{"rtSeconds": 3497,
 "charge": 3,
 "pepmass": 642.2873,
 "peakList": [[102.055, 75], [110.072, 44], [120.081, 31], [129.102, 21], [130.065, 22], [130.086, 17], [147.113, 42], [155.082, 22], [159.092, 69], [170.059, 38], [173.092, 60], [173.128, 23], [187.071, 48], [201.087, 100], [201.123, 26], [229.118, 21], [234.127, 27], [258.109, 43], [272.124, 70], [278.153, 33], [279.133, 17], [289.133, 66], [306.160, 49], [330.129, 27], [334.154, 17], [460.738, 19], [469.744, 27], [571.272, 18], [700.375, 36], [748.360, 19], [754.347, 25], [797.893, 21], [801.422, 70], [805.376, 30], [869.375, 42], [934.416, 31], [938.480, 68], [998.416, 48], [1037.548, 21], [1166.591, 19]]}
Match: AEALGEAGEVEDSM(ox)ELMK
Probability: 0.85
Elemental formula: C78H129N19O33S2
Calculated mass: 1923.8442 Da
Cleavages seen: 8 of 17
Measured neutral mass: 1923.840 Da
Order not fixed by the main ion series: A1-E2, L4-E6, A7-V10, S13-L16
Annotation:
imm. E	102.055
y1-H2O	129.102
y1-NH3	130.086
y1	147.113
a2	173.092
b2	201.087
int(GEA)	258.109
b3	272.124
y2	278.153
b6	571.272
y6	754.347
y7-CH4SO	805.376
y7	869.375
y8-CH4SO	934.416
y8	998.416

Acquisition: Organism(s): Drosophila melanogaster. Protease used: trypsin. Peptides were fragmented with HCD and the spectra were recorded on Q Exactive.